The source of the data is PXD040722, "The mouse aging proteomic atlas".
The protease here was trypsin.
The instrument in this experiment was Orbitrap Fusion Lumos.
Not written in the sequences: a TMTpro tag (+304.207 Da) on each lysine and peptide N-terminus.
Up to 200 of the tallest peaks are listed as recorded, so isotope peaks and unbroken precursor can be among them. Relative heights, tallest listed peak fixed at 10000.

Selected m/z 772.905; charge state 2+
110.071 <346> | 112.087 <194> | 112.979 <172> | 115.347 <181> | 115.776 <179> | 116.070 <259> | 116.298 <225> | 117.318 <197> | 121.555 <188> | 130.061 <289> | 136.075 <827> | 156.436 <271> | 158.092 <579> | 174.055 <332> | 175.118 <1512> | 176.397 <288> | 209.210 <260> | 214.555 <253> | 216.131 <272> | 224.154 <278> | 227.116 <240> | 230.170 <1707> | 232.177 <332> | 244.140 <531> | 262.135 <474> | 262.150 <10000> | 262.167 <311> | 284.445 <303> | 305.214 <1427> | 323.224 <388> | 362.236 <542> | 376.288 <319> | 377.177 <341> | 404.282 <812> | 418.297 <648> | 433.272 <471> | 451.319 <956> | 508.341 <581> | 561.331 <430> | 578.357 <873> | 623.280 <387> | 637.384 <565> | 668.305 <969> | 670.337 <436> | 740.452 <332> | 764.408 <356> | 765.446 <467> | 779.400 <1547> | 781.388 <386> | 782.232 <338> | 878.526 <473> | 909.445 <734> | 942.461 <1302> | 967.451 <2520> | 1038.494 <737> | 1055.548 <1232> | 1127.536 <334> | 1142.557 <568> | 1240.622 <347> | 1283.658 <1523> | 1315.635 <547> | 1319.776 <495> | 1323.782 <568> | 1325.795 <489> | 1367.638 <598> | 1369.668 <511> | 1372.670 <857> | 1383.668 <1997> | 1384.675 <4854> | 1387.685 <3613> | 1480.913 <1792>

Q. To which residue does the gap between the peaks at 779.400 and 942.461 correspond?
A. The separation is 163.061, consistent with tyrosine (Y) at residue mass 163.063.

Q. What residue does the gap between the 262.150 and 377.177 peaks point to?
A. gap=115.027; residue=aspartate (D); residue mass=115.027

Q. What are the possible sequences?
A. GAQW[+31.9898]YLIDSR
Confidence: probable, 90%

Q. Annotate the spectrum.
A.
112.087  R-NH3 immonium
136.075  Y immonium
158.092  y1-NH3
175.118  y1
244.140  y2-H2O
262.150  y2
305.214  whole tag
362.236  b1
377.177  y3
433.272  b2
561.331  b3
623.280  int(QW[+31.9898]YL)
779.400  b4
942.461  b5
967.451  y7-NH3
1055.548  b6
1283.658  b8

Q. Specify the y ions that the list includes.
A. y1, y2 and y3.

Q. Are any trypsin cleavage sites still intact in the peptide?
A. No missed cleavages.

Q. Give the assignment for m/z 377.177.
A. The signal at m/z 377.177 corresponds to y3, namely the last 3 residues (DSR), charge 1+.